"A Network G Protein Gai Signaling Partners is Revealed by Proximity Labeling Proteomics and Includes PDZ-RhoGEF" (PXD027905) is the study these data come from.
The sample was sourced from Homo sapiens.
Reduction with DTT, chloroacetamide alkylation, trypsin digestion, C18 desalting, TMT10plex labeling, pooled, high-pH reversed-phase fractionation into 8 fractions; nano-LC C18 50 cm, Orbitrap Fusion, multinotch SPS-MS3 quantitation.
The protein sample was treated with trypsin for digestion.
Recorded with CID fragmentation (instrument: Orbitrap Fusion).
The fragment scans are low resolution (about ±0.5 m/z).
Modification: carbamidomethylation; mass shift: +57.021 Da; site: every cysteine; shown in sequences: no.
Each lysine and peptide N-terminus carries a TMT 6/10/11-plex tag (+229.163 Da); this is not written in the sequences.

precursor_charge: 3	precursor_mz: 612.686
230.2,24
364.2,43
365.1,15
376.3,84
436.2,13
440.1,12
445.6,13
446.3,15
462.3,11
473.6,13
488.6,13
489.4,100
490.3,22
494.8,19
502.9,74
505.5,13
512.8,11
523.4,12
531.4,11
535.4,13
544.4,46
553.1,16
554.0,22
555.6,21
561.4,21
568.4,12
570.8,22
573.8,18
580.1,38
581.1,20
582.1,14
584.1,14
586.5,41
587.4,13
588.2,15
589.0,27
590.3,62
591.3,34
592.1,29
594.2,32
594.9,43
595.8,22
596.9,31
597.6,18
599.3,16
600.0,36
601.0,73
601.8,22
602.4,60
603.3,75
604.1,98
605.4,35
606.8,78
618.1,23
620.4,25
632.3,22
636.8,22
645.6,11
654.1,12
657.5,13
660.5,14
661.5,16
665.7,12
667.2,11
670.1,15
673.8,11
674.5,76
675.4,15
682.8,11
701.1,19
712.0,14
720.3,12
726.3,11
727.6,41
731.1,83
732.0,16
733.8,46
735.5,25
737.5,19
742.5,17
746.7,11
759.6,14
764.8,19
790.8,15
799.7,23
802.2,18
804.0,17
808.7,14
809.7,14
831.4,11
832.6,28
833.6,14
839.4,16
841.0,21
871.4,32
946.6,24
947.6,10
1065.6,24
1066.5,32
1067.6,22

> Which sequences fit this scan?
FAAAHYNTEILK
Confidence: secure, 99%

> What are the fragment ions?
- 489.4: y2
- 376.3: y1
- 606.8: parent-18(3+)
- 674.5: b10(2+)
- 502.9: b7(2+)
- 590.3: b4
- 602.4: y3
- 364.2: b5(2+)
- 727.6: b5
- 832.6: y5
- 946.6: y6
- 618.1: b9(2+)
- 490.3: y2 isotope
- 555.6: y7(2+)
- 833.6: y5 isotope
- 947.6: y6 isotope

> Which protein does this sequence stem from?
Vascular endothelial growth factor C (VEGFC, P49767), residues 109 to 120.

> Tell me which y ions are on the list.
y1, y2, y3, y5, y6 and y7.

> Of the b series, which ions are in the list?
b4, b5, b7, b9 and b10.

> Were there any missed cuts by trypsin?
Missed cleavages: none.